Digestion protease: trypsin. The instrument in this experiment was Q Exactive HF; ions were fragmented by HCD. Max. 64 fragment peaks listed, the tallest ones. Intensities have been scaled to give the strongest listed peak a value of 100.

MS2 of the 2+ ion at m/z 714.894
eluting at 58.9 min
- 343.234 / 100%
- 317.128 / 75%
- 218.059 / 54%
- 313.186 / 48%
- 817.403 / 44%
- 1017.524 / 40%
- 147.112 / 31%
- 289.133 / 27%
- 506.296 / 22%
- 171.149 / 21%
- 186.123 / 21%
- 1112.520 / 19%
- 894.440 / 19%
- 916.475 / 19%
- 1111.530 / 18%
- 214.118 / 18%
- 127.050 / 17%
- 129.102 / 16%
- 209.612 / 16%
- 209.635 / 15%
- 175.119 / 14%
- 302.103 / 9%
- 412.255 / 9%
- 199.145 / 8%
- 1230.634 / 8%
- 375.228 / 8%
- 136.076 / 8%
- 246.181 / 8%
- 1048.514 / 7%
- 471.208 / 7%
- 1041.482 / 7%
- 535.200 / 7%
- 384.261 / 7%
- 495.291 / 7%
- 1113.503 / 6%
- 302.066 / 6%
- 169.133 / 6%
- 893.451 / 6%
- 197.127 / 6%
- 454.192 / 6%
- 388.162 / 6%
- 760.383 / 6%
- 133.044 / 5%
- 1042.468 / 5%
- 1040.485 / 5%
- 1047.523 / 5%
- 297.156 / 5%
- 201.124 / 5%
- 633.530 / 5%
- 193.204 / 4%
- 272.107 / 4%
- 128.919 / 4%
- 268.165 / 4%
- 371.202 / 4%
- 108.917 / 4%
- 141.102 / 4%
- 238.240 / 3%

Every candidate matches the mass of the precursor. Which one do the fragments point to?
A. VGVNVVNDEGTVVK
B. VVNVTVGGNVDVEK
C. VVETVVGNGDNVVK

B; VVNVTVGGNVDVEK. Counting the matched b and y ions gives 2 for A, 10 for B and 4 for C.

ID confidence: good
Matched peaks:
147.11  y1 +K
375.23  y3 +VE
760.38  y7
817.40  y8 +G
916.48  y9 +V
1017.52  y10 +T
1230.63  y12 +NV
199.15  b2 +VV
313.19  b3 +N
412.26  b4 +V
129.10  y1-H2O
495.29  b5-H2O
171.15  a2
384.26  a4
214.12  VGG internal